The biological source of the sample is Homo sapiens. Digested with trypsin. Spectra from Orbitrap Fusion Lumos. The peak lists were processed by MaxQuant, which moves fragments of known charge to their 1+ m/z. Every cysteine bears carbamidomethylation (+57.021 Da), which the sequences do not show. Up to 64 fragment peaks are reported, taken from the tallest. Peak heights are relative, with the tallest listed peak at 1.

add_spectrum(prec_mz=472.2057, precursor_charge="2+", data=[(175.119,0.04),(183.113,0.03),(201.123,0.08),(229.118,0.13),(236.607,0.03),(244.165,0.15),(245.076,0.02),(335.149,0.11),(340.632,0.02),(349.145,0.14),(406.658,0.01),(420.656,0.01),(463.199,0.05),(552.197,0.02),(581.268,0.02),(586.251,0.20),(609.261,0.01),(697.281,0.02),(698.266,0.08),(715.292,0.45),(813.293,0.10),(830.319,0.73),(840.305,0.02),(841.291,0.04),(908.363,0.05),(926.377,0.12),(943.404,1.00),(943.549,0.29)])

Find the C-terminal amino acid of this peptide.
Arginine, R.

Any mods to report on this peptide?
No, nothing to report.

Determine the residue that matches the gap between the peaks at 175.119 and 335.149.
Observed 160.030, residue mass 160.031, matched to cysteine (C) with carbamidomethylation.

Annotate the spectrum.
175.119	y1
335.149	y2
586.251	y4
715.292	y5
830.319	y6
229.118	b2
609.261	b5
697.281	y5-H2O
698.266	y5-NH3
349.145	y5-H2O^2
813.293	y6-NH3
406.658	y6-H2O^2
201.123	a2
581.268	a5
463.199	precursor-H2O^2
943.404	precursor
245.076	internal-DE

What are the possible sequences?
LDENHCR
Confidence in the match: secure, 99%

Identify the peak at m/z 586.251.
m/z 586.251 is labelled y4, which refers to the last 4 residues (NHCR), charge 1+.

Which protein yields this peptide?
Unconventional myosin-Ig (MYO1G, B0I1T2), residues 613 to 619.

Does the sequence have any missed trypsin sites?
Zero missed sites.

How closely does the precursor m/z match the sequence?
Taking 472.2062 as the calculated m/z, the error equals -1.0 ppm.